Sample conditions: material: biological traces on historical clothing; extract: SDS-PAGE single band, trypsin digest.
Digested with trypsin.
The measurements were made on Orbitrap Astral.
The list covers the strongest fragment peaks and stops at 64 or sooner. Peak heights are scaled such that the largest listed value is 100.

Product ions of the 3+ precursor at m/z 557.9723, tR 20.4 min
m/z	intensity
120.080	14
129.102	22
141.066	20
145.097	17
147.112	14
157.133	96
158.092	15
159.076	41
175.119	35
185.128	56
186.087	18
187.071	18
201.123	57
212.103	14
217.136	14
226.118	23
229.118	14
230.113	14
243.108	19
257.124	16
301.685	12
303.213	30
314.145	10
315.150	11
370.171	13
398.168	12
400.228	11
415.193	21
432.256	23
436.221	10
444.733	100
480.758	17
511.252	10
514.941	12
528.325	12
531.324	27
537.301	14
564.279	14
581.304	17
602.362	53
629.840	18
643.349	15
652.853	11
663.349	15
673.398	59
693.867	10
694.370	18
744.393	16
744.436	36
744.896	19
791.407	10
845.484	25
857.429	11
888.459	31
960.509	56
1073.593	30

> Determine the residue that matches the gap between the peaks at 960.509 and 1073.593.
The residue mass of leucine or isoleucine (L/I) is 113.084, which matches the gap of 113.084.

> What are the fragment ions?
[(175.119, "y1"), (673.398, "y6"), (744.436, "y7"), (845.484, "y8"), (960.509, "y9"), (480.758, "y9^2"), (1073.593, "y10"), (537.301, "y10^2"), (629.840, "y12^2"), (693.867, "y14^2"), (744.393, "y15^2"), (185.128, "b2"), (158.092, "y1-NH3"), (511.252, "b6-NH3"), (581.304, "b7-H2O"), (157.133, "a2"), (212.103, "ATG-H2O internal"), (230.113, "ATG internal"), (243.108, "GAN internal"), (257.124, "ANA internal"), (314.145, "GANA internal"), (744.896, "y15^2 iso1")]

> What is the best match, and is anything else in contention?
LATGANALDTAKAVEAR
Est. probability: 0.95
Other possibilities: LATGANALDTAAKVEAR, probability 0.05
The peaks leave doubt about the order of one residue pair.

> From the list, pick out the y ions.
y1, y6, y7, y8, y9, y10, y12, y14 and y15.